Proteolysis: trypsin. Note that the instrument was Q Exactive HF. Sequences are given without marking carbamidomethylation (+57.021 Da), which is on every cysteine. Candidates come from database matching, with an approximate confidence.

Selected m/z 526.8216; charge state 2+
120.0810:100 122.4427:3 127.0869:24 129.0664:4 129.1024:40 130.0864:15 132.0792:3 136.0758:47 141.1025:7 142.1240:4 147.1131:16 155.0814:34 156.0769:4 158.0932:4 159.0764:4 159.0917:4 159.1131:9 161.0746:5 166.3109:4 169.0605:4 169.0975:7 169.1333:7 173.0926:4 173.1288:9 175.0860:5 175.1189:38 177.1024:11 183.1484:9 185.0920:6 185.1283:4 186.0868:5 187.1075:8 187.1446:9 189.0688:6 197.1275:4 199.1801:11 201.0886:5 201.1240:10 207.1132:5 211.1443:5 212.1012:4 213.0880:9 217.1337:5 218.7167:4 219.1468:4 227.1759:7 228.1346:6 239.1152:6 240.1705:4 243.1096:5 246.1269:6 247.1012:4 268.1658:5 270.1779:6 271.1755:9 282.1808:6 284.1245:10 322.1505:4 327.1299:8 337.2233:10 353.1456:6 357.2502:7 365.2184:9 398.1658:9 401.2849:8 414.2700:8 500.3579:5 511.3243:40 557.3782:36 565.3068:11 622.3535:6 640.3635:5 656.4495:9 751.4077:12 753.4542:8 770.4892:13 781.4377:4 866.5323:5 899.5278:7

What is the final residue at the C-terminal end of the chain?
K (lysine).

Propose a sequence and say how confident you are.
VSLIEPGPIK
Estimated confidence: secure, 99%

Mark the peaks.
y1-H2O (129.10) | y1-NH3 (130.09) | y1 (147.11) | a2 (159.11) | b2-H2O (169.10) | b2 (187.11) | b3-H2O (282.18) | y3 (357.25) | y4 (414.27) | y5 (511.32) | y6-H2O (622.35) | y6 (640.36) | y7 (753.45) | y8 (866.53)

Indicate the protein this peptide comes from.
Probable short-chain dehydrogenase (PMI2168, B4F1N6, Proteus mirabilis), residues 171 to 180.

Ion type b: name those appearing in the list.
b2.

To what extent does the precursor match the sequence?
Calculated m/z: 526.8211; error: +0.9 ppm.

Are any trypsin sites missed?
No missed sites.